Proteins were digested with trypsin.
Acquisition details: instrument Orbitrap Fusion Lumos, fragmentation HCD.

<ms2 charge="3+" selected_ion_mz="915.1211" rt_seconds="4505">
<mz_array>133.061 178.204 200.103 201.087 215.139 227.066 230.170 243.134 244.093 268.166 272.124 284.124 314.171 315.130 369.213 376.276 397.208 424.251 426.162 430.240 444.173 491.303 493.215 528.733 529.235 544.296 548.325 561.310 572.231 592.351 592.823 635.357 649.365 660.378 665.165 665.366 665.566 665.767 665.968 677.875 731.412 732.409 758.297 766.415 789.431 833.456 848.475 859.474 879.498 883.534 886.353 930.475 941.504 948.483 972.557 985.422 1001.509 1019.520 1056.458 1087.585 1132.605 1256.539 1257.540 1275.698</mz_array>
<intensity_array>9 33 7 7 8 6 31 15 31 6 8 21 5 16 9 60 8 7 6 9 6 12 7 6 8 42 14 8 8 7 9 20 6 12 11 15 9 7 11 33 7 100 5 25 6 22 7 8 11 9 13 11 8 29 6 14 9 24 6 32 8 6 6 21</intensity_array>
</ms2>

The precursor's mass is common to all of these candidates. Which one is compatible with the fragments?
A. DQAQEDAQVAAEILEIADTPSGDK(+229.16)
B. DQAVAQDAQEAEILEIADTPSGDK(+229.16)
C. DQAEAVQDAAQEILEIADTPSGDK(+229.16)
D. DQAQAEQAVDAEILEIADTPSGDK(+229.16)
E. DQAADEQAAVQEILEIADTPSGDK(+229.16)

It is A, DQAQEDAQVAAEILEIADTPSGDK(+229.16).

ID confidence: 0.98
Assignments:
| m/z | ion |
|---|---|
| 200.103 | int. QA |
| 201.087 | int. AE |
| 215.139 | int. EI-CO |
| 227.066 | b2-NH3 |
| 230.170 | whole tag |
| 243.134 | int. EI |
| 244.093 | b2 |
| 272.124 | int. AAE |
| 314.171 | int. AEI |
| 315.130 | b3 |
| 376.276 | y1 |
| 426.162 | b4-NH3 |
| 444.173 | int. AQED |
| 491.303 | y2 |
| 548.325 | y3 |
| 572.231 | b5 |
| 635.357 | y4 |
| 732.409 | y5 |
| 758.297 | b7 |
| 833.456 | y6 |
| 886.353 | b8 |
| 930.475 | y7-H2O |
| 948.483 | y7 |
| 985.422 | b9 |
| 1001.509 | y8-H2O |
| 1019.520 | y8 |
| 1056.458 | b10 |
| 1132.605 | y9 |
| 1256.539 | b12 |
| 1257.540 | b12 13C |